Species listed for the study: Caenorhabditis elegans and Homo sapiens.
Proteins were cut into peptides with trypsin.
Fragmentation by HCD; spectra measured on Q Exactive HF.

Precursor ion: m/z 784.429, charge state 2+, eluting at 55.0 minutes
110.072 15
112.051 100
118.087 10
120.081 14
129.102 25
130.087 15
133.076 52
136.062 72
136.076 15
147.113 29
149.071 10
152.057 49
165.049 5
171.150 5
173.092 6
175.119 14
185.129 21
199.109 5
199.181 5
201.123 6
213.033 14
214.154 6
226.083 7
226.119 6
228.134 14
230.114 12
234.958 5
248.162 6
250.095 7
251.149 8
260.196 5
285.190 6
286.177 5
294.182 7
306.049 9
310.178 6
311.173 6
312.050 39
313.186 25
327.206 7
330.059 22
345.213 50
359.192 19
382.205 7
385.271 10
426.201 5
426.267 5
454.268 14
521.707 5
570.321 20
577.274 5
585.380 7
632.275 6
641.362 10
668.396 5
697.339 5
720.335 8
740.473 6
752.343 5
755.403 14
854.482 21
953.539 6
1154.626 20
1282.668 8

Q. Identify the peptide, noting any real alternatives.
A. IATQSNVVNAPQPTK
Match confidence: confident, 99%

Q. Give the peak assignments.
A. 345.21 y(3), 147.11 y(1), 313.19 NVV internal, 129.10 y(1)-H2O, 854.48 y(8), 185.13 b(2), 570.32 y(5), 1154.63 y(11), 130.09 y(1)-NH3, 755.40 y(7), 641.36 y(6), 1282.67 y(12), 327.21 y(3)-H2O, 953.54 y(9), 248.16 y(2), 697.34 b(7)-NH3, 286.18 b(3)

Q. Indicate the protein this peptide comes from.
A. RING-type domain-containing protein (rcs-1, A8WFJ8, Caenorhabditis elegans), residues 273 to 287.